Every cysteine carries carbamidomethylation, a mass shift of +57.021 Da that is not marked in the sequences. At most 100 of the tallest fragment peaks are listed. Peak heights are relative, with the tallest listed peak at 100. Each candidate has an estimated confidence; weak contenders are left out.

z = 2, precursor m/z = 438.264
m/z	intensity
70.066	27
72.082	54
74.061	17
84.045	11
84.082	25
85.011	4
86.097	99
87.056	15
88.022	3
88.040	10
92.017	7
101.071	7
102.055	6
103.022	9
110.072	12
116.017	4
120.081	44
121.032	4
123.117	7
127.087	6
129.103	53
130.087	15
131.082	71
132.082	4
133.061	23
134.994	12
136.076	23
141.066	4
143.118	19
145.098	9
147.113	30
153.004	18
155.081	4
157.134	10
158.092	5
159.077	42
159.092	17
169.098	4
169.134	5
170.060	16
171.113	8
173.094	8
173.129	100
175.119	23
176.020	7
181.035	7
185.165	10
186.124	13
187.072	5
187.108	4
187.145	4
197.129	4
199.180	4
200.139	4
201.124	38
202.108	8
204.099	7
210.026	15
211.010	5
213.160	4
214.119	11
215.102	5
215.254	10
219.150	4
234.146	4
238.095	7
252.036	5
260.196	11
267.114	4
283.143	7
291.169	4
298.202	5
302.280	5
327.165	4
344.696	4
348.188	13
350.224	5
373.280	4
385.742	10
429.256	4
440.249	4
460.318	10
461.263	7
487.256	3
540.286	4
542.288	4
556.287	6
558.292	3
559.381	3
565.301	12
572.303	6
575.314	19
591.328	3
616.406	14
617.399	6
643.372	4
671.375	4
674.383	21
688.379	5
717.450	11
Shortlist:
1) SATGVSILK (prob. 0.99)
Calculated monoisotopic mass: 874.5124 Da
Intensity explained: 37%
From protein: Alkaline phosphatase (Esi_0016_0048, D7FLI4)
Residues: 32-40
Cleavage: one end was not made by the enzyme
Fragment annotation: 86.097 is L/I immonium, 131.082 is a2, 72.082 is V immonium, 129.103 is y1-H2O, 159.077 is b2, 147.113 is y1, 84.082 is K-NH3 immonium, 74.061 is T immonium, 130.087 is y1-NH3, 616.406 is y6, 717.450 is y7, 260.196 is y2, 460.318 is y4, 385.742 is y8-H2O^2+, 350.224 is y7-H2O^2+, 429.256 is parent-H2O^2+, 141.066 is b2-H2O, 373.280 is y3, 559.381 is y5

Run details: Species: Ectocarpus siliculosus. Sample details: strain: Ec32; material: histones from isolated nuclei; extract: acid-extracted histones, SDS-PAGE gel band, protease digest. enzyme=trypsin. Run on Q Exactive HF-X, fragmented with HCD.